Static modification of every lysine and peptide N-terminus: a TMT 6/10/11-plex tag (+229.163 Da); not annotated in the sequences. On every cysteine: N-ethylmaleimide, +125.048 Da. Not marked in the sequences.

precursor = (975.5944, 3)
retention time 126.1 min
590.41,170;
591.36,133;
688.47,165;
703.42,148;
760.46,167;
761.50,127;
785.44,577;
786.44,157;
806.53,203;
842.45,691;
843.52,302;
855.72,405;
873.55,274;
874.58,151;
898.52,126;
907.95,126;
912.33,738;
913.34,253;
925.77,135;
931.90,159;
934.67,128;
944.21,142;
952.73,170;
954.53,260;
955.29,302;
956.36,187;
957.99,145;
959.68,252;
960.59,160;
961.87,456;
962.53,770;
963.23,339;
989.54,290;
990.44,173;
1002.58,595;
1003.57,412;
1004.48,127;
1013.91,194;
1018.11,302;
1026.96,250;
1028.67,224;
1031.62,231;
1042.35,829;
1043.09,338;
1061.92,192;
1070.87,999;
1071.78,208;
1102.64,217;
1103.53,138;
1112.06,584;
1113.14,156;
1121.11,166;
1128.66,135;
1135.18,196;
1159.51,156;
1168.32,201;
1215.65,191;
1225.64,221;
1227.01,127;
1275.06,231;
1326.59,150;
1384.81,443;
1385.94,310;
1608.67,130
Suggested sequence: FVNLGIEPPKGVLLFGPPGTGK
Reliability: 99%
Mods: only the fixed ones
Share of listed intensity explained: 56%
Bond coverage: 12 of 21
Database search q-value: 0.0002
Order not shown by the fragments: F1-N3, P8-V12, G19-K22
Fragment assignments:
591.36 → y(4)
688.47 → y(5) +P
785.44 → y(6) +P
842.45 → y(7) +G
989.54 → y(8) +F
1102.64 → y(9) +L
1215.65 → y(10) +L
962.53 → y(15)²⁺
1112.06 → y(18)²⁺ +GIE
1168.32 → y(19)²⁺ +L
590.41 → b(3) +FVN
703.42 → b(4) +L
760.46 → b(5) +G
873.55 → b(6) +I
1002.58 → b(7) +E
855.72 → b(12)²⁺
912.33 → b(13)²⁺ +L
1042.35 → b(15)²⁺ +LF
1070.87 → b(16)²⁺ +G
959.68 → b(14)-H2O²⁺
1275.06 → y(21)²⁺ or b(21)²⁺
786.44 → y(6) M+1
843.52 → y(7) M+1
874.58 → b(6) M+1
990.44 → y(8) M+1
1003.57 → b(7) M+1
1103.53 → y(9) M+1

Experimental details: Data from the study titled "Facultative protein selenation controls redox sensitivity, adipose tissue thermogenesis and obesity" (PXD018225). organism=Mus musculus. The digestion used trypsin. The spectra come from LTQ Orbitrap Velos, and fragmentation was by CID. The fragment scans are low resolution (about ±0.5 m/z).